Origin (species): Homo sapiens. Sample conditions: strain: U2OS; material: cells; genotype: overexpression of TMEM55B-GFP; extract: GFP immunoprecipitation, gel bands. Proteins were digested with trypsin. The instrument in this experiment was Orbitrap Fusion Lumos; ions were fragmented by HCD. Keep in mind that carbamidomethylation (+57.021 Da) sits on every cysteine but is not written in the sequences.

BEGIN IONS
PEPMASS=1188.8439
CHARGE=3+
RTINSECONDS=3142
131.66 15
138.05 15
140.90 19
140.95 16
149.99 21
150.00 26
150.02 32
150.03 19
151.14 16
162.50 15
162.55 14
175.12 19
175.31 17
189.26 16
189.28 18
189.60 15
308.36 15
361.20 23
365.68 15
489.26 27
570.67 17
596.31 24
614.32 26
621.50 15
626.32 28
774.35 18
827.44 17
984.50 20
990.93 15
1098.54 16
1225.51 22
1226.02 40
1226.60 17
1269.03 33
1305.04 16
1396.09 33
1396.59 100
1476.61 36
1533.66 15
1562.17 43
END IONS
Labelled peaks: y1 +R (175.12); y2 +W (361.20); y3 +Q (489.26); y4 +H (626.32); y8 (984.50); y9 +N (1098.54); y10 +Q (1226.60); y24^2+ (1396.09); b7 (614.32); b8 +C (774.35); b7-H2O (596.31); y24^2+ M+1 (1396.59)
Candidate: TGPTSGLCPSASPEEDEESEDYQNSASIHQWR
Reliability: 0.90
Runners-up: -
Elemental formula: C147H218N42O60S
Error: +2.2 ppm
Matched intensity: 38%
Cleavages seen: 9 of 31
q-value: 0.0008
Taxon: Homo sapiens
Residues the ladder does not order: T1-L7, P9-Y22, S25-I28